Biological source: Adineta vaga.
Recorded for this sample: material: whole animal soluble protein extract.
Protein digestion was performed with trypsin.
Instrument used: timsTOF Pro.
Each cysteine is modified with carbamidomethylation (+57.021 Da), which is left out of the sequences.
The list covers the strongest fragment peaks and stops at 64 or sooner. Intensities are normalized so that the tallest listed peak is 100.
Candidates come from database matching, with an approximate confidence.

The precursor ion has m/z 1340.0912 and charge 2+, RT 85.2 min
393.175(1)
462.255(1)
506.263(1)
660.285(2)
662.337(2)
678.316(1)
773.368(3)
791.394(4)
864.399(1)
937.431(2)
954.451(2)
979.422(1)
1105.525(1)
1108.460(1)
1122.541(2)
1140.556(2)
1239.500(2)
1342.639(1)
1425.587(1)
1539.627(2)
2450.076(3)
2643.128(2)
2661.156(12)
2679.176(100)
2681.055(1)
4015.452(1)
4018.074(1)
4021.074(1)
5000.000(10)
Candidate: QTYLGDLYSVNWMEDSDAEDISK
Chance of being right: 99%
Error: -0.6 ppm; Matched intensity: 78%; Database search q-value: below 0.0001; Residues whose order the peaks leave open: Q1-T2, G5-D6, S9-V10, S16-D17, A18-E19, D20-K23
Peak identities: 393.175 b3, 462.255 y4, 506.263 b4, 662.337 y6, 678.316 b6, 791.394 b7, 864.399 y8, 937.431 b8-NH3, 954.451 b8, 979.422 y9, 1108.460 y10, 1122.541 b10-H2O, 1140.556 b10, 1239.500 y11, 1425.587 y12, 1539.627 y13, 2450.076 y21, 2679.176 p